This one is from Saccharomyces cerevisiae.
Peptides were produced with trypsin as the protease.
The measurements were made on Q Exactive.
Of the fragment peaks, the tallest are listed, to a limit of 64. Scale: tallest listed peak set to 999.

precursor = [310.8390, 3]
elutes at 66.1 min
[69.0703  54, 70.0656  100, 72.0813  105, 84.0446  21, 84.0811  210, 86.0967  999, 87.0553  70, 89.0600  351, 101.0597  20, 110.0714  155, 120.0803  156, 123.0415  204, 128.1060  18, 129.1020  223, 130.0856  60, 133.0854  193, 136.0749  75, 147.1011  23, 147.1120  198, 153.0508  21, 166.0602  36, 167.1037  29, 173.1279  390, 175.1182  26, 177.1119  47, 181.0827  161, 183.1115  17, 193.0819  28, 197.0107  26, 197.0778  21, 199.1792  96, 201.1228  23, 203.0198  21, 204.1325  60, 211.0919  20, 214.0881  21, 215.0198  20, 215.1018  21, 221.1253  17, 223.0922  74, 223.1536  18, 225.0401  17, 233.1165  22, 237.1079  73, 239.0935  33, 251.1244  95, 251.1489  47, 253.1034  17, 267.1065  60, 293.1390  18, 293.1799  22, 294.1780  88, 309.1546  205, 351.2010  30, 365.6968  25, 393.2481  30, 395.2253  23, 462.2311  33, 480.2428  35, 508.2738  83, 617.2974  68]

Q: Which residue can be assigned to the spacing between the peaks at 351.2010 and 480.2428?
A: Difference 129.0418, in line with glutamate (E) (residue mass 129.0426).

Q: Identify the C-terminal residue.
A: K (lysine).

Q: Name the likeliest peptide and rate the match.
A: {"SLIHEFGK": "99%"}

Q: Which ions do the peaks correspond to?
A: 86.0967 = immonium L/I | 173.1279 = a2 | 129.1020 = y1-H2O | 84.0811 = immonium K-NH3 | 309.1546 = y5^2 | 147.1120 = y1 | 120.0803 = immonium F | 110.0714 = immonium H | 617.2974 = y5 | 267.1065 = internal-HE | 204.1325 = y2 | 130.0856 = y1-NH3 | 251.1489 = internal-IH | 480.2428 = y4 | 462.2311 = y4-H2O | 351.2010 = y3 | 365.6968 = y6^2 | 201.1228 = b2 | 84.0446 = immonium E-H2O | 223.1536 = internal-IH-CO | 183.1115 = b2-H2O